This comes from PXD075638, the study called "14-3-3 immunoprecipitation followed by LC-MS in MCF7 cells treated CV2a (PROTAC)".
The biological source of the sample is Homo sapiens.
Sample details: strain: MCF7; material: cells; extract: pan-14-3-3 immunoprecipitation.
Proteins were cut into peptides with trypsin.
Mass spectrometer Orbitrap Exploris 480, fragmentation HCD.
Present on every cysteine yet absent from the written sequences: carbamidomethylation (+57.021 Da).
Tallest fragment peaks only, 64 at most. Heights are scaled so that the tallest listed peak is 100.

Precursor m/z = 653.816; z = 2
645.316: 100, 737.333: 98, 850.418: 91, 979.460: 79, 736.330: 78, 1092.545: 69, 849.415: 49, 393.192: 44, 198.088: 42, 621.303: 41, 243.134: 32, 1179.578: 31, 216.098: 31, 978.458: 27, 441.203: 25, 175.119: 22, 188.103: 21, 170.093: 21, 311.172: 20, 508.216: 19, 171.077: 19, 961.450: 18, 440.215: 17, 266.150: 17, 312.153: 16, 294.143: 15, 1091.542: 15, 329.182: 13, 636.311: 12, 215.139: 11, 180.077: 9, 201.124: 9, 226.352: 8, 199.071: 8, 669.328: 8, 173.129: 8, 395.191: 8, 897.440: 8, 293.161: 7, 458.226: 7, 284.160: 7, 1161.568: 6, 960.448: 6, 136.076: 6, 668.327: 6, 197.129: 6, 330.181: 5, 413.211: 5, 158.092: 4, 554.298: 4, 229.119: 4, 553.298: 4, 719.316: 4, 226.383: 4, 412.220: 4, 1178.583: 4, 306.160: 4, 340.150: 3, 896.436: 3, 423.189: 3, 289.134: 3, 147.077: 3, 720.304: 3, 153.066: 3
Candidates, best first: {"QSLEIDLDSMR": 0.99}
Mods: none; Formula: C53H91N15O21S; Theoretical neutral mass: 1305.6235 Da; Matched intensity: 46%; Bond coverage: 10 of 10; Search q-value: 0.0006; Protein: Keratin, type I cytoskeletal 18 (KRT18, P05783); Measured neutral mass: 1305.617 Da; Peptide ends: one end was not made by the enzyme
Annotation: y6 736.33 | y7 849.42 | y3 393.19 | b2-H2O 198.09 | y5 621.30 | int(LE) 243.13 | b2 216.10 | y8 978.46 | b4-NH3 441.20 | y1 175.12 | a2 188.10 | b3-H2O 311.17 | y4 508.22 | b4-H2O 440.22 | b3-NH3 312.15 | y9 1091.54 | b3 329.18 | int(LE-CO) 215.14 | int(SL) 201.12 | b2-NH3 199.07 | int(SL-CO) 173.13 | b4 458.23 | y8-H2O 960.45 | b6-H2O 668.33 | y1-NH3 158.09 | int(ID) 229.12 | b5-H2O 553.30 | y10 1178.58 | y2 306.16 | b8-H2O 896.44 | y2-NH3 289.13